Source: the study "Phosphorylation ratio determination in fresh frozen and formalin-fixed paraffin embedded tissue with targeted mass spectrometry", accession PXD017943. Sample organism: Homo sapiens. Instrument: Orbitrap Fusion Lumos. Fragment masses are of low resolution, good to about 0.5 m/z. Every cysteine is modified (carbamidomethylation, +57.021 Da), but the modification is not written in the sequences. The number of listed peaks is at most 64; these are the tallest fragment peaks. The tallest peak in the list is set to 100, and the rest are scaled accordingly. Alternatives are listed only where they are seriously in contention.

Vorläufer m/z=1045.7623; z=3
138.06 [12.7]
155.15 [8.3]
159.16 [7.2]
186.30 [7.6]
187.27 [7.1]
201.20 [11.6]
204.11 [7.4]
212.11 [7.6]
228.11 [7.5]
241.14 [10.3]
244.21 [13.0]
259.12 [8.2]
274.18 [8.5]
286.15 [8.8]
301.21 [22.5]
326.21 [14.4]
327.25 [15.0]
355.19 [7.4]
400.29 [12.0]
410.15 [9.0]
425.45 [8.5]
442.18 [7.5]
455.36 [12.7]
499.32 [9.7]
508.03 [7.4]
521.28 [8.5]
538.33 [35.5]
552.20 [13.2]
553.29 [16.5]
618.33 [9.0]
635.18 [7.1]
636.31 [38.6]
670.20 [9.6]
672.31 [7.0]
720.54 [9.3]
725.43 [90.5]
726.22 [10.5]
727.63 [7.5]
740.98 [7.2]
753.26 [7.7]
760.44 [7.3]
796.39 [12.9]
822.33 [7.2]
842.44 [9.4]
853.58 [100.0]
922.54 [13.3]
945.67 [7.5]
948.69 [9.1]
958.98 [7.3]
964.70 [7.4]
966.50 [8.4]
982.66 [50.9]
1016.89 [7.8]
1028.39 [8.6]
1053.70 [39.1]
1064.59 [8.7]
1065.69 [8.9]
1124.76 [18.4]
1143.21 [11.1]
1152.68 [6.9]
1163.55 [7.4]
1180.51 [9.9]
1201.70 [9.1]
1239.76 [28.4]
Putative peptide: TGS(ph)VQT(ph)PPDLES(ph)SEEVDAAEGAPEVVGPK (weak); TGS(ph)VQT(ph)PPDLESS(ph)EEVDAAEGAPEVVGPK (very weak); T(ph)GSVQT(ph)PPDLES(ph)SEEVDAAEGAPEVVGPK (very weak)
The doubt is over which residue is modified.
Source protein: Protein ITPRID2 (ITPRID2, P28290); Location: 1163-1191; Observed mass: 3134.265 Da
Peaks accounted for (top candidate): 244.21 y2; 301.21 y3; 400.29 y4; 499.32 y5; 725.43 y7; 796.39 y8; 853.58 y9; 982.66 y10; 1053.70 y11; 1124.76 y12; 1239.76 y13; 670.20 y14++; 842.44 y17++; 1201.70 y23++; 159.16 b2; 326.21 b3; 425.45 b4; 553.29 b5; 964.70 y10-H2O; 1152.68 y23-H3PO4++; 228.11 b3-H3PO4; 327.25 b4-H3PO4; 455.36 b5-H3PO4; 636.31 b6-H3PO4; 1028.39 b19-H3PO4++